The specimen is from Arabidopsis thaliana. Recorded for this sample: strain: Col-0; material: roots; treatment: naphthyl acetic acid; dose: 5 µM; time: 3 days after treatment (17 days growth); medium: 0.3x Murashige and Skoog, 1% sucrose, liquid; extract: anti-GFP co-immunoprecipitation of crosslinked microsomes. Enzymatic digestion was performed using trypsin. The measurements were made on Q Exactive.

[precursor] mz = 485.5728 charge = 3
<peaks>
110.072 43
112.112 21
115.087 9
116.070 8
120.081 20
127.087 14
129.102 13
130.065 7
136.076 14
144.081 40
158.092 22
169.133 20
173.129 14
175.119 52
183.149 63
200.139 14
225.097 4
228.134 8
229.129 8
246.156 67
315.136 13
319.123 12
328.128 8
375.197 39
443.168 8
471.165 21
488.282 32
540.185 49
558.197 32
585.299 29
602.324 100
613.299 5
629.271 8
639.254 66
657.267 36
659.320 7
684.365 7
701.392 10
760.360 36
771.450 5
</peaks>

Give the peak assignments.
175.119 -> y1 +R, 246.156 -> y2 +A, 375.197 -> y3 +E, 488.282 -> y4 +L, 602.324 -> y5 +N, 701.392 -> y6 +V, 471.165 -> b4, 558.197 -> b5 +S, 657.267 -> b6 +V, 158.092 -> y1-NH3, 229.129 -> y2-NH3, 585.299 -> y5-NH3, 684.365 -> y6-NH3, 540.185 -> b5-H2O, 639.254 -> b6-H2O, 443.168 -> a4, 629.271 -> a6, 200.139 -> int. NL-CO, 225.097 -> int. HS, 228.134 -> int. NL, 110.072 -> imm(H)

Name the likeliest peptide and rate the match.
DSMHSVPVNLEAR
Conf.: 99%

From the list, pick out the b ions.
b4, b5 and b6.

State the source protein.
Callose synthase 12 (CALS12, Q9ZT82), residues 872 to 884 (not unique: other genes encoding it, 3).